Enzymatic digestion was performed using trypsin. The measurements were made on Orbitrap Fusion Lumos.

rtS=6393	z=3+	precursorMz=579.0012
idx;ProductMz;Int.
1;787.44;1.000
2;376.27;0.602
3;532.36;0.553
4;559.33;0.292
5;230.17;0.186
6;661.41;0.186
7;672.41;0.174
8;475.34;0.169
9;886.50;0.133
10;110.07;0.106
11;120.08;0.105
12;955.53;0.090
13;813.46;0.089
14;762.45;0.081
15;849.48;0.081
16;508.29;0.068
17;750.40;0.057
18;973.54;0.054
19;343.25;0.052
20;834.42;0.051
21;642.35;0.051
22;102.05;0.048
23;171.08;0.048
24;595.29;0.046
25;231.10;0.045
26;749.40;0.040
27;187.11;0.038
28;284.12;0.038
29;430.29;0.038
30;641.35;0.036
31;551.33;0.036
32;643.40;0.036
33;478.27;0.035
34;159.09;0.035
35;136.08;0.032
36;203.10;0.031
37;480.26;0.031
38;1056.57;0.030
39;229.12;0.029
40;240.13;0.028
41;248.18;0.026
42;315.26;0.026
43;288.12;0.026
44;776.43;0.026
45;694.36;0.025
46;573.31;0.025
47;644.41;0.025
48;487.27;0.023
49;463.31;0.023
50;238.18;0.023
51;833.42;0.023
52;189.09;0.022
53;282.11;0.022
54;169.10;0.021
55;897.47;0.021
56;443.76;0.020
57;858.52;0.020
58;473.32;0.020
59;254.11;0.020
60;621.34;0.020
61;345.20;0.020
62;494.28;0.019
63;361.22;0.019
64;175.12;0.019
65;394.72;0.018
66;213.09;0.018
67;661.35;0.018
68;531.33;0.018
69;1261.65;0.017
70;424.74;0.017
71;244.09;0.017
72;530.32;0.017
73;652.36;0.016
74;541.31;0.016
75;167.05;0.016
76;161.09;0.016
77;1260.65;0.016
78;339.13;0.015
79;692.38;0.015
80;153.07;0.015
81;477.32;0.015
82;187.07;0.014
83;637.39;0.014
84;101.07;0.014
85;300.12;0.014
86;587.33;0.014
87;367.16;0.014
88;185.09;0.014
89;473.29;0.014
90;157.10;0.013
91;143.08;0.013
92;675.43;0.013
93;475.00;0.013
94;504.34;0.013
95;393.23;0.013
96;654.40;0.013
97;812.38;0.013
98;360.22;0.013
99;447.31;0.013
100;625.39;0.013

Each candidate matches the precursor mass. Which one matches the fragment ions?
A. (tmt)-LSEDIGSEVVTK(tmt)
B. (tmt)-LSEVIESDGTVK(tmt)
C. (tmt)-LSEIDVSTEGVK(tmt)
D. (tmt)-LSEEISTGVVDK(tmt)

C, sequence (tmt)-LSEIDVSTEGVK(tmt).

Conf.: very strong, 99%
Explained peaks: b5 = 787.44 | y1 = 376.27 | y3 = 532.36 | b3 = 559.33 | cleaved tag = 230.17 | y4 = 661.41 | b4 = 672.41 | y2 = 475.34 | b6 = 886.50 | b7-18 = 955.53 | y5 = 762.45 | y6 = 849.48 | b7 = 973.54 | b1 = 343.25 | imm. E = 102.05 | internal-ST-18 = 171.08 | internal-TE = 231.10 | internal-VS = 187.11 | b2 = 430.29 | y4-18 = 643.40 | internal-TE-28 = 203.10 | b8-18 = 1056.57 | internal-ID = 229.12 | a1 = 315.26 | internal-TEG = 288.12 | a4 = 644.41 | y2^2 = 238.18 | internal-ST = 189.09 | internal-VS-18 = 169.10 | a6 = 858.52 | internal-TE-18 = 213.09 | a3 = 531.33 | b10 iso1 = 1261.65 | b3-18 = 541.31 | internal-ST-28 = 161.09 | b10 = 1260.65 | internal-EG = 187.07 | internal-GV = 157.10 | b4-18 = 654.40